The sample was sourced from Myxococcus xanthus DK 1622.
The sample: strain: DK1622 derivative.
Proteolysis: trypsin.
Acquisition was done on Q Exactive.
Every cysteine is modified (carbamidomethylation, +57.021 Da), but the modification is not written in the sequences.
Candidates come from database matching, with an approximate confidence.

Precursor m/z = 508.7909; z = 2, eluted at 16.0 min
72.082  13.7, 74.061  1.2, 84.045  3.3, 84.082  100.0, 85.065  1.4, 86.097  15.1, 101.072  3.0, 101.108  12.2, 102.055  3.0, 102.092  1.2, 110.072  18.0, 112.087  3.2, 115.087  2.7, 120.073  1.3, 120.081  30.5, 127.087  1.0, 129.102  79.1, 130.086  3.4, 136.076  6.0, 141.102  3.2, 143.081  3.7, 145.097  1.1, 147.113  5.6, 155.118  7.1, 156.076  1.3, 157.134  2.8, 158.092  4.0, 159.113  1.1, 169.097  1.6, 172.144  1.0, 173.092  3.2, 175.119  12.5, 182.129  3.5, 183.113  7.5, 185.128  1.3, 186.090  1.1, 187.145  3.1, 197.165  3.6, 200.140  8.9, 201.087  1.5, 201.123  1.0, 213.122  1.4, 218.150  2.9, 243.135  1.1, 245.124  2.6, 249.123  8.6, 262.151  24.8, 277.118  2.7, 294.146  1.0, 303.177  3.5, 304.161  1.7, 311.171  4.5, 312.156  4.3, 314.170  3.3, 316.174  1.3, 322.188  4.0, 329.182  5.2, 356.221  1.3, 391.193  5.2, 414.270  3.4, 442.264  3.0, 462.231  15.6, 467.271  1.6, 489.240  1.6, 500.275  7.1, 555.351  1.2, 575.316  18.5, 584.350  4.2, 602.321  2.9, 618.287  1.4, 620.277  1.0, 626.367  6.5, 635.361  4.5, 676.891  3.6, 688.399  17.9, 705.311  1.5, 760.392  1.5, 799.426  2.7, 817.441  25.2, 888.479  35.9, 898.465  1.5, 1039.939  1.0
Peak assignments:
| m/z | ion |
|---|---|
| 84.045 | immonium E-H2O |
| 84.082 | immonium K-NH3 |
| 86.097 | immonium L/I |
| 101.108 | a1 |
| 102.055 | immonium E |
| 112.087 | immonium R-NH3 |
| 158.092 | y1-NH3 |
| 172.144 | a2 |
| 175.119 | y1 |
| 182.129 | b2-H2O |
| 183.113 | b2-NH3 |
| 200.140 | b2 |
| 213.122 | b4-NH3(2+) |
| 245.124 | y2-NH3 |
| 262.151 | y2 |
| 311.171 | b3-H2O |
| 312.156 | b3-NH3 |
| 314.170 | AEL internal |
| 329.182 | b3 |
| 356.221 | ELL internal |
| 391.193 | y3 |
| 414.270 | a4 |
| 442.264 | b4 |
| 462.231 | y4 |
| 500.275 | precursor-NH3(2+) |
| 555.351 | b5 |
| 575.316 | y5 |
| 688.399 | y6 |
| 799.426 | y7-H2O |
| 817.441 | y7 |
| 888.479 | y8 |
Candidates: {"KAELLAESR": "99%"}
Elemental formula: C43H77N13O15 | Precursor mass error: +1.0 ppm | Species: Myxococcus xanthus | Neutral mass: 1015.567 Da